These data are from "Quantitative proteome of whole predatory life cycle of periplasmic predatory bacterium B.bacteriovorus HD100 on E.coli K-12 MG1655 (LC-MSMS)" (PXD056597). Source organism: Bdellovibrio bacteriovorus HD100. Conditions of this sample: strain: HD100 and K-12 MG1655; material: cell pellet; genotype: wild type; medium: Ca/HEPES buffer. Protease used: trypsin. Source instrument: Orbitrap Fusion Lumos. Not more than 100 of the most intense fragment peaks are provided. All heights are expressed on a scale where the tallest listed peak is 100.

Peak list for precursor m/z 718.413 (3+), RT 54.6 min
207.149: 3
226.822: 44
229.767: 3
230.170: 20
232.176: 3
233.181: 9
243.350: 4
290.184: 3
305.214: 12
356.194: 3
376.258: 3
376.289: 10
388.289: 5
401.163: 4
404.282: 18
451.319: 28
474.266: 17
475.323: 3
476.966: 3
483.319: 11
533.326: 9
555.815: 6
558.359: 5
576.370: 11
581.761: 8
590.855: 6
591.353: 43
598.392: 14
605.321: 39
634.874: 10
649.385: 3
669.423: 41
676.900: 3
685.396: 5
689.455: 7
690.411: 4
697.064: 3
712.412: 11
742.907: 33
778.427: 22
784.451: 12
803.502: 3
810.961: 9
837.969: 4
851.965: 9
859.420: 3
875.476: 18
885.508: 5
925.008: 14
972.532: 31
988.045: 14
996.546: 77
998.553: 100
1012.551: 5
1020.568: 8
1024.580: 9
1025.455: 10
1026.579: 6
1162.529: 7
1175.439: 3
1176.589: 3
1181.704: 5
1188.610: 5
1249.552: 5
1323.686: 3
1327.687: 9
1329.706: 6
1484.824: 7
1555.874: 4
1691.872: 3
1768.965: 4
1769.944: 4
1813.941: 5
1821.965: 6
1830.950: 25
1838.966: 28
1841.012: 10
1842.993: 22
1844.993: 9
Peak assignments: y1 +K[TMTpro] = 451.319; y2 +F = 598.392; y3 +A = 669.423; y4 +D = 784.451; y5 +T = 885.508; y6 +S = 972.532; y8 +TD = 1188.610; y9++ +K[TMTpro] = 810.961; y10++ +E = 875.476; b1 +[TMTpro]-V = 404.282; b2 +E = 533.326; b3++ +K[TMTpro] = 483.319; b5 +TD = 1181.704; b5++ = 591.353; b6++ +S = 634.874; b7++ +T = 685.396; b8 +D = 1484.824; b8++ = 742.907; b9 +A = 1555.874; b9++ = 778.427; b10++ +F = 851.965; a1 = 376.289; precursor-H2O+++ = 712.412; K[TMTpro]TD internal = 649.385; cleaved tag = 305.214
Top candidate: [TMTpro]-VEK[TMTpro]TDSTDAFK[TMTpro] 0.99
Molecular formula: C77[13C]21H160N16[15N]6O30
Calculated monoisotopic mass: 2152.2197 Da
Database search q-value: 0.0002
Neutral mass: 2152.217 Da
Stretches of unproven order: T4-D5